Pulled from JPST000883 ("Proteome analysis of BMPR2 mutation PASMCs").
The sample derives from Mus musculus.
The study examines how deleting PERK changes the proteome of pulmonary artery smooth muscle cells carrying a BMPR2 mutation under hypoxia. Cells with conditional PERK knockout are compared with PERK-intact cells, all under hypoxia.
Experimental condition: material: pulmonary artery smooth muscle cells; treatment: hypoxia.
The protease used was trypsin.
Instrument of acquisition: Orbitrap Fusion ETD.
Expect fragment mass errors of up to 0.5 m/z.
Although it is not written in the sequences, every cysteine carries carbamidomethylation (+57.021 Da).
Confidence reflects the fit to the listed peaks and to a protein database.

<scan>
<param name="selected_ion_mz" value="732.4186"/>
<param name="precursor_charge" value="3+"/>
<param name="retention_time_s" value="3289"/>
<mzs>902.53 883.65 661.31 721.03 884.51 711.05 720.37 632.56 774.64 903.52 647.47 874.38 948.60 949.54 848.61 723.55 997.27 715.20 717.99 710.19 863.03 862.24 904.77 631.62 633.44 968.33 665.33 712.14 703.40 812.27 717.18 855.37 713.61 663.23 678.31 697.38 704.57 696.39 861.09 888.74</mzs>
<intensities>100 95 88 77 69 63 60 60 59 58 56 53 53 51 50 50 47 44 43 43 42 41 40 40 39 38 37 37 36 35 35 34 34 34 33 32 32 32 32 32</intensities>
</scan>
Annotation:
  902.53 y8
  720.37 y13++
  903.52 y8 isotope
  647.47 b12++
  848.61 y15++
Best candidate: GSELLKKPPTLEPSMDIVLK (good, 90%)
Mass error: +2.6 ppm
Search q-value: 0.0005
Organism: Mus musculus
Residues the ladder does not order: G1-L5, P8-E12, P13-K20